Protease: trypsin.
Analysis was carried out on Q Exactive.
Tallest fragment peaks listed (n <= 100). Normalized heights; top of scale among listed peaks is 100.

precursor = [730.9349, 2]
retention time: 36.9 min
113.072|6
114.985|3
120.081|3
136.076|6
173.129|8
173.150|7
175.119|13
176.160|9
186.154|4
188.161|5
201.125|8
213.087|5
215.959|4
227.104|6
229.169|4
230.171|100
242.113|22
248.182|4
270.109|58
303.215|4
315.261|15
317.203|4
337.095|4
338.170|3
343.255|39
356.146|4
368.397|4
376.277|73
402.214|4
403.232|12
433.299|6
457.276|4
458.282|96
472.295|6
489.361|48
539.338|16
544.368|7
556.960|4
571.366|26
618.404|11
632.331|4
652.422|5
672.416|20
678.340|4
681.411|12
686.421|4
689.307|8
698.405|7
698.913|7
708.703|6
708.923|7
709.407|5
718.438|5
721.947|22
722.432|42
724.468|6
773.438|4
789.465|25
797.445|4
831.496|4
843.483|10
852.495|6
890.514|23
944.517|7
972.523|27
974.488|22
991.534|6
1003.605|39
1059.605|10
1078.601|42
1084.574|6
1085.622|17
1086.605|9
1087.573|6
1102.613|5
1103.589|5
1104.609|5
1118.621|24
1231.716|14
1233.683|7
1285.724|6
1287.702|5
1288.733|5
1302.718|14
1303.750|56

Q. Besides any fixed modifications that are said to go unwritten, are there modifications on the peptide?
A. Yes. To be listed: a TMT 6/10/11-plex tag on the N-terminus and a TMT 6/10/11-plex tag on K9.

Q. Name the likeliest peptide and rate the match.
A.
* [TMT6plex]-LDLTGNEIK[TMT6plex], probability 99%

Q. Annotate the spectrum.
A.
230.171 → tag ion
315.261 → a1
343.255 → b1
376.277 → y1
458.282 → b2
489.361 → y2
571.366 → b3
618.404 → y3
672.416 → b4
721.947 → precursor-H2O++
722.432 → precursor-NH3++
789.465 → y5
843.483 → b6
890.514 → y6
972.523 → b7
1003.605 → y7
1085.622 → b8
1118.621 → y8

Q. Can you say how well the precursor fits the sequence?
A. That is an error of -6.8 ppm, since the calculated m/z is 730.9399.

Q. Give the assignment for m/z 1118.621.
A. Identity of m/z 1118.621: y8 - the last 8 residues (DLTGNEIK), charge 1+.

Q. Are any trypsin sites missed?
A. There are none.

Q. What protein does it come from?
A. Leucine-rich repeat transmembrane neuronal protein 2 (Lrrtm2, Q8BGA3), residues 258 to 266.